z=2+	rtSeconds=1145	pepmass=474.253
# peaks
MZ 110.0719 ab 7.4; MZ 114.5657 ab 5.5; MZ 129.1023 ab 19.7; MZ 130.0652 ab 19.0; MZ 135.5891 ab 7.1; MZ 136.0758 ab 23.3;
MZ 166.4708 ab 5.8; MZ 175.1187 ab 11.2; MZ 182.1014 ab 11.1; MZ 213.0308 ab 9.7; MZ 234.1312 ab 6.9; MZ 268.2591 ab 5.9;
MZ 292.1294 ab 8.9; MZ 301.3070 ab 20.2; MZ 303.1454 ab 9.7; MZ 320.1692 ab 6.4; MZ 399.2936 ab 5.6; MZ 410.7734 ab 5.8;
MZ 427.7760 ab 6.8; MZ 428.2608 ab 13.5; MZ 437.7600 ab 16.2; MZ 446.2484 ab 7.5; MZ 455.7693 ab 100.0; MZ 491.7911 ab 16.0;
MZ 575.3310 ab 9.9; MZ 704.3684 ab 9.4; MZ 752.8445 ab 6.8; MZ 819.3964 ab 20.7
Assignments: 175.1187 = y1 +R, 428.2608 = y4 +PGV, 575.3310 = y5 +F, 704.3684 = y6 +E, 819.3964 = y7 +D
Best candidate: KDEFPGVR (prob. 99%)
Modifications: none
Chemical formula: C42H66N12O13
Calculated mass: 946.4872 Da
Matched intensity: 16%
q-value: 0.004
Observed mass: 946.491 Da
Peptide ends: one end was not made by the enzyme
Residues whose order the peaks leave open: P5-V7

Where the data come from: Species sampled: Homo sapiens. Conditions of this sample: material: articular cartilage; clinical group: normal (Collins grade 0-1); treatment: no treatment; time: 21 days culture; medium: low-glucose phenol red-free DMEM. Digested with trypsin. Tandem mass spectra were obtained on Q Exactive HF-X by means of HCD fragmentation.